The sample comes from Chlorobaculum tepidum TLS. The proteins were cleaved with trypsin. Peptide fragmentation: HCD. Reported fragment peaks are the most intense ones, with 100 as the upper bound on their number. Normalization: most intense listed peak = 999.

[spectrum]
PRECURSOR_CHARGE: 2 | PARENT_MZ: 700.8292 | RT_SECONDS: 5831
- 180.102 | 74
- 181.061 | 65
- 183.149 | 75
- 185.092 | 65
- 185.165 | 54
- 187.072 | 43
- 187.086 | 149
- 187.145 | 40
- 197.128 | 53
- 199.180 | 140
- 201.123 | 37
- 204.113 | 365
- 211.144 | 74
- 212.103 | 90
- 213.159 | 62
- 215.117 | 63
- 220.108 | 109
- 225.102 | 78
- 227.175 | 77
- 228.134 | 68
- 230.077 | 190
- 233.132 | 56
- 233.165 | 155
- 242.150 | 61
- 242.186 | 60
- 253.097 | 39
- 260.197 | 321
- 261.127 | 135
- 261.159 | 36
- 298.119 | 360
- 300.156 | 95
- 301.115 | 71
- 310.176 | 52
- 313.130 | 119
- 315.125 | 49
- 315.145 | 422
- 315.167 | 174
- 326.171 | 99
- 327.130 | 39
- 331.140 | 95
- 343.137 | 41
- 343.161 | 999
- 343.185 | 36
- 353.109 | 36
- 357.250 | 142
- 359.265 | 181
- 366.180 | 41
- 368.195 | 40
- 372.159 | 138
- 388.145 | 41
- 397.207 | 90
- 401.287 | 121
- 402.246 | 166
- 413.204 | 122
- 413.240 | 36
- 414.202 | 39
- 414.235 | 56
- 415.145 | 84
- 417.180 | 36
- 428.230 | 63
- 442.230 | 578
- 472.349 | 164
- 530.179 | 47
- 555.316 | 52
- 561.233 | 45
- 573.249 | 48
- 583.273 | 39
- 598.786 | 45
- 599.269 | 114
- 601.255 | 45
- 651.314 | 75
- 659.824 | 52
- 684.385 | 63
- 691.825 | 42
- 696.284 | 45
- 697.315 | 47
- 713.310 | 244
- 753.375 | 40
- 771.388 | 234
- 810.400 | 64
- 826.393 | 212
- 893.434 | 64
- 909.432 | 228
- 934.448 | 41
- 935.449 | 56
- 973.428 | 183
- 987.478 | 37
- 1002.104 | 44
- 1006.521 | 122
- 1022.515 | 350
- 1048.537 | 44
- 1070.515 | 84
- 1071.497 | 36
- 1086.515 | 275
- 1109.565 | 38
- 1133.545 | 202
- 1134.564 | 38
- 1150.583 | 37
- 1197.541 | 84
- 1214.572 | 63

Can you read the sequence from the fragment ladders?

The precursor at m/z 700.8292, charge 2+, has a neutral mass of 1399.644 Da.

Reading from the C-terminal end, the y series starts at water plus a proton (19.018):
y2 310.176: +291.158 = a gap, perhaps K + Y
y3 397.207: +87.031 = S
y? 583.273: +186.066 = a gap, perhaps W, or A + D, or E + G
y? 697.315: +114.042 = N
y? 810.400: +113.085 = L/I
y? 973.428: +163.028 = M(+31.99)
y? 1086.515: +113.087 = L/I
y? 1214.572: +128.057 = Q
Delta mass, final y ion to intact peptide (MH+): 186.08 = W

Series: b; read from: N-terminus; start: a proton (1.007):
b2 315.145: +314.138 = a gap, perhaps Q + W
b3 428.230: +113.085 = L/I

Reading, N- to C-terminus: WQLM[Dioxidation]LN[186.066]S[291.158] (unresolved stretches are given as masses). L is written for L/I.

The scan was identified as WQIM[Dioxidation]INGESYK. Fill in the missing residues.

GE accounts for the 186.066 gap (calc. 186.064).
YK accounts for the 291.158 gap (calc. 291.158).
The whole peptide comes to 1399.644 Da, against 1399.644 measured.

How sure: 0.90
Peak annotations: 310.176 (y2) | 397.207 (y3) | 583.273 (y5) | 697.315 (y6) | 810.400 (y7) | 973.428 (y8) | 1086.515 (y9) | 1214.572 (y10) | 315.145 (b2) | 428.230 (b3) | 1197.541 (y10-17) | 598.786 (y10-18(2+)) | 298.119 (b2-17) | 573.249 (b4-18) | 691.825 (precursor-18(2+))